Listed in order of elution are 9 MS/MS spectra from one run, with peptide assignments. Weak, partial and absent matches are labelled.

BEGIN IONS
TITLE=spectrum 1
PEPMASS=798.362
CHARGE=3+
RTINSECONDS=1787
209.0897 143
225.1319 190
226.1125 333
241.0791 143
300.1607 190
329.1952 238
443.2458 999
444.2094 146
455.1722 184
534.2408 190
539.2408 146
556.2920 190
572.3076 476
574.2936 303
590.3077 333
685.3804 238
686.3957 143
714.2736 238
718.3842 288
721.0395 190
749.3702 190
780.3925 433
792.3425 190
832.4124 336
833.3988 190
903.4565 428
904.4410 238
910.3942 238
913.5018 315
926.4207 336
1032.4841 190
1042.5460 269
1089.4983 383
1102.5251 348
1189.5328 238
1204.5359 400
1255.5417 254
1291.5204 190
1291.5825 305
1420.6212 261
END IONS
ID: NKPSFPNSTESN(deam)GEANQFNGPR (0.90)
Bonds covered: 11 of 21
Peak assignments:
225.1319	b2-H2O+
329.1952	y3+
443.2458	y4+
556.2920	b5-H2O+
574.2936	b5+
590.3077	y5+
832.4124	y7+
903.4565	y8+
910.3942	y17++
1032.4841	y9+
1089.4983	y10+
1102.5251	b10+
1189.5328	b11+
1204.5359	y11+
1291.5825	y12+
1420.6212	y13+

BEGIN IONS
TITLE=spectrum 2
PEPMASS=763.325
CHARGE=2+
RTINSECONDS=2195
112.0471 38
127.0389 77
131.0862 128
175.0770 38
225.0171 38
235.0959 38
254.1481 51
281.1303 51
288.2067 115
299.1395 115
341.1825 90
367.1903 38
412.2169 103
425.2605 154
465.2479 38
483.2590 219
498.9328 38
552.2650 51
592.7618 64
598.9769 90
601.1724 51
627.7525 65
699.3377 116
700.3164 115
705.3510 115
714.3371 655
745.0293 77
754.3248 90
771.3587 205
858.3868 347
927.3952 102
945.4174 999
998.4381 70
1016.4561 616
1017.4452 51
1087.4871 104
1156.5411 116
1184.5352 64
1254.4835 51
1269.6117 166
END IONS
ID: SALS(ph)AASSAC(cam)DHIR (0.98)
Bonds covered: 9 of 13
Peak assignments:
254.1481	b3-H2O+
288.2067	y2+
341.1825	b4-H3PO4+
412.2169	b5-H3PO4+
425.2605	y3+
483.2590	b6-H3PO4+
627.7525	y11++
700.3164	y5+
714.3371	p-H3PO4++
754.3248	p-H2O++
771.3587	y6+
858.3868	y7+
927.3952	y8-H2O+
945.4174	y8+
998.4381	y9-H2O+
1016.4561	y9+
1087.4871	y10+
1254.4835	y11+
1269.6117	y12-H3PO4+

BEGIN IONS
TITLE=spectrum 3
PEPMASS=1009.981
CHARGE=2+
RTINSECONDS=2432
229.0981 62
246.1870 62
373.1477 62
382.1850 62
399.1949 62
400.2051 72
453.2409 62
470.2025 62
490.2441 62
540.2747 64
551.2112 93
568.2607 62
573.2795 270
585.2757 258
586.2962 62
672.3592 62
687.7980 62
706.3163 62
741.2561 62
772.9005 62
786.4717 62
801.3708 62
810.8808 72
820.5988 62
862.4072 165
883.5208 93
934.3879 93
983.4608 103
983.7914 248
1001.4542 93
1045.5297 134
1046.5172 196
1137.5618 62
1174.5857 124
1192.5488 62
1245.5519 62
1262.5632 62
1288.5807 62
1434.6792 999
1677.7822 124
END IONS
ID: NNLGWPYEPFQ(deam)VPDDVK (0.85)
Bonds covered: 7 of 16
Peak assignments:
399.1949	b4+
568.2607	b5-NH3+
573.2795	y5+
585.2757	b5+
672.3592	y6+
810.8808	y13++
1001.4542	p-NH3++
1045.5297	y9+
1174.5857	y10+
1434.6792	y12+
1677.7822	y14+

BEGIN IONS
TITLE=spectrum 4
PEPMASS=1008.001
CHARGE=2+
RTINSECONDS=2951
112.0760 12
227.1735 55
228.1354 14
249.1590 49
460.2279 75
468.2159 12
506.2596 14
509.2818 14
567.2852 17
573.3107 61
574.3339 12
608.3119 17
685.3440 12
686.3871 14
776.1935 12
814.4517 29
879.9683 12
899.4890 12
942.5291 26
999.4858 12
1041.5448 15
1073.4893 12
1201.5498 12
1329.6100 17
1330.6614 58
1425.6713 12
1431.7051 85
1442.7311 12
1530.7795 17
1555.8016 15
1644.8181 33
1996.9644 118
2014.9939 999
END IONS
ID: QEINVTC(cam)EVQQLLGNNR (0.99)
Bonds covered: 9 of 16
Protein match: ATP synthase subunit beta, chloroplastic (atpB, P19366)
Location: 57-73
Peak assignments:
460.2279	y4+
468.2159	b4-NH3+
567.2852	b5-NH3+
573.3107	y5+
685.3440	b6+
686.3871	y6+
814.4517	y7+
942.5291	y8+
999.4858	p-NH3++
1073.4893	b9+
1201.5498	b10+
1329.6100	b11+
1330.6614	y11+
1425.6713	b12-NH3+
1431.7051	y12+
1530.7795	y13+
1555.8016	b13+
1644.8181	y14+
2014.9939	p+

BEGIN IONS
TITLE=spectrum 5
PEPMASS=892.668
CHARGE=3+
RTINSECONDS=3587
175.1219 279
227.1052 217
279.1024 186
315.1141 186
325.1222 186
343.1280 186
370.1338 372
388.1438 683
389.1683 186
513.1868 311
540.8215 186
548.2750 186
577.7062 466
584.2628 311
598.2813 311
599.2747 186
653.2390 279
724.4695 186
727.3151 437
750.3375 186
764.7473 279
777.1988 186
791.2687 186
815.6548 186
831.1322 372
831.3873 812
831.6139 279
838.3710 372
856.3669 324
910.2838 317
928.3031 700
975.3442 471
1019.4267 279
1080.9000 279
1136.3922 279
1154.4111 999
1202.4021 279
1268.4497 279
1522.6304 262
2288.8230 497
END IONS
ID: AGGSDPLEEYC(cam)NDNPETDEC(gsh)R (0.35)
Peak assignments:
175.1219	y1+
370.1338	b5-H2O+
388.1438	b5+
577.7062	y7++
598.2813	b7+
727.3151	b8+
838.3710	b9-H2O+
856.3669	b9+
928.3031	y5+
975.3442	y13++
1019.4267	b10+
1136.3922	y7-H2O+
1154.4111	y7+
1268.4497	y8+
2288.8230	y16+

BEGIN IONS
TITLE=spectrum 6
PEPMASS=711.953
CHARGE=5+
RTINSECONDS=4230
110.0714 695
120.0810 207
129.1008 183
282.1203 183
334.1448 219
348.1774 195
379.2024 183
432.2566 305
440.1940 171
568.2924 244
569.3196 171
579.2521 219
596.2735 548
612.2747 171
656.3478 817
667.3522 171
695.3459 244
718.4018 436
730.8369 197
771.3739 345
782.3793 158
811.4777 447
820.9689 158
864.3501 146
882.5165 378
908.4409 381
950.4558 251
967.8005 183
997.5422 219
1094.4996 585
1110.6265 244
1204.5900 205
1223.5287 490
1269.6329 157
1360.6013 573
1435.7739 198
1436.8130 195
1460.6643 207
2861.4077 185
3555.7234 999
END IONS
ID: KSENHVFADAIGHHIQNVVVHEGEHDSHGSIR (0.90)
Bonds covered: 12 of 31
Protein match: AT4G23670 protein (At4g23670, Q9SUR0)
Location: 25-56
Peak assignments:
110.0714	Imm-H
120.0810	Imm-F
282.1203	internal SHG
348.1774	b6++
432.2566	y4+
569.3196	y5+
579.2521	b5-NH3+
596.2735	b5+
612.2747	y11++
656.3478	y6+
667.3522	a6+
695.3459	b6+
771.3739	y7+
908.4409	y8+
950.4558	y17++
1094.4996	y10+
1223.5287	y11+
1269.6329	b12+
1360.6013	y12+
2861.4077	y26+
3555.7234	p+

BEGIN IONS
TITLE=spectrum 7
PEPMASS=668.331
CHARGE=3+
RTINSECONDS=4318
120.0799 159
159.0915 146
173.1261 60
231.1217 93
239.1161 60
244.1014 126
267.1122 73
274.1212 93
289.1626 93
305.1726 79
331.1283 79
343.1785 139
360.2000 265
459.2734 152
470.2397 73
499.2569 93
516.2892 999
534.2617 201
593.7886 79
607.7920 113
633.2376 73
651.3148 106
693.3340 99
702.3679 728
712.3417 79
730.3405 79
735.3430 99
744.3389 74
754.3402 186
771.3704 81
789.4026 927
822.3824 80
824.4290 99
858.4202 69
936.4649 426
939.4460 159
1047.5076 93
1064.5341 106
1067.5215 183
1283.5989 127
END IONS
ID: GKHETASIDQFSWGVANR (0.99)
Bonds covered: 9 of 17
Peak assignments:
120.0799	Imm-F
159.0915	Imm-W
274.1212	internal SW
289.1626	y2+
305.1726	b3-H2O+
343.1785	y3-NH3+
360.2000	y3+
459.2734	y4+
499.2569	y5-NH3+
516.2892	y5+
534.2617	b10++
607.7920	b11++
651.3148	b12++
693.3340	b7-H2O+
702.3679	y6+
735.3430	b13-H2O++
744.3389	b13++
789.4026	y7+
822.3824	b15++
824.4290	b8+
936.4649	y8+
939.4460	b9+
1047.5076	y9-NH3+
1064.5341	y9+
1067.5215	b10+
1283.5989	b12-H2O+

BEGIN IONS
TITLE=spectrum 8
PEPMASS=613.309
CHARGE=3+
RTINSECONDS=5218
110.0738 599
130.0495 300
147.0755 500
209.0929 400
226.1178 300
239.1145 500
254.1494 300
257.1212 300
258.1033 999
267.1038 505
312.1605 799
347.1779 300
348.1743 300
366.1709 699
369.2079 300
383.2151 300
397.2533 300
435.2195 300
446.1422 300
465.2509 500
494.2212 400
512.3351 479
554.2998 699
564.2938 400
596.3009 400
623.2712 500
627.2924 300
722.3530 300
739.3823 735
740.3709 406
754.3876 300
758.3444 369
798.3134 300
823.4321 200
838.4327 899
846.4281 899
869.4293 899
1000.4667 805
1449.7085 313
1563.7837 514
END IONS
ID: NKPVDLSDMVVEHVQQ (0.90)
Bonds covered: 6 of 15
Peak assignments:
110.0738	Imm-H
130.0495	y1-NH3+
147.0755	y1+
226.1178	b2-NH3+
257.1212	y2-H2O+
258.1033	y2-NH3+
435.2195	b8++
554.2998	b5+
623.2712	y5-NH3+
627.2924	internal PVDLSD
722.3530	y6-NH3+
739.3823	y6+
838.4327	y7+
846.4281	b15++
869.4293	b8+
1000.4667	b9+
1563.7837	b14+

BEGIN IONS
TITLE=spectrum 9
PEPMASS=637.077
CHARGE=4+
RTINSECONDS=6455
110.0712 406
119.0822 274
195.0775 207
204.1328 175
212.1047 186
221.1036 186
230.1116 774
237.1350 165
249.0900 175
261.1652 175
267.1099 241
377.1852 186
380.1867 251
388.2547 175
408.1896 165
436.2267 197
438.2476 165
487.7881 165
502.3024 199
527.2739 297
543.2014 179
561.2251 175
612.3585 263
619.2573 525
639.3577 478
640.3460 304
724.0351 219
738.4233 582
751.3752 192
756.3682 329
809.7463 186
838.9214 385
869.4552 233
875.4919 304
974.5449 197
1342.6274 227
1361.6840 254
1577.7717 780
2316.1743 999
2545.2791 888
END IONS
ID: TQFLEHLVSEGSQDVHVHNALGK (0.99)
Bonds covered: 13 of 22
Peak assignments:
110.0712	Imm-H
204.1328	y2+
212.1047	b2-H2O+
230.1116	b2+
237.1350	internal VH
267.1099	internal EH
377.1852	b3+
388.2547	y4+
438.2476	y8++
487.7881	y9++
502.3024	y5+
639.3577	y6+
738.4233	y7+
756.3682	b6+
838.9214	y16++
869.4552	b7+
875.4919	y8+
974.5449	y9+
1361.6840	y13+
1577.7717	y15+
2316.1743	y21+
2545.2791	p+

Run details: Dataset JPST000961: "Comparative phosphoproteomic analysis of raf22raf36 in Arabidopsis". Taxonomy: Arabidopsis thaliana. The study examines how the Raf-like kinases Raf36 and Raf22, which act downstream of SnRK2 kinases, shape abscisic acid (ABA) signalling in Arabidopsis. Phosphoproteomes of wild-type and raf22raf36-1 double mutant plants were compared to find proteins phosphorylated downstream of these kinases. Peptides were produced with trypsin as the protease. The peptides were measured on TripleTOF 5600.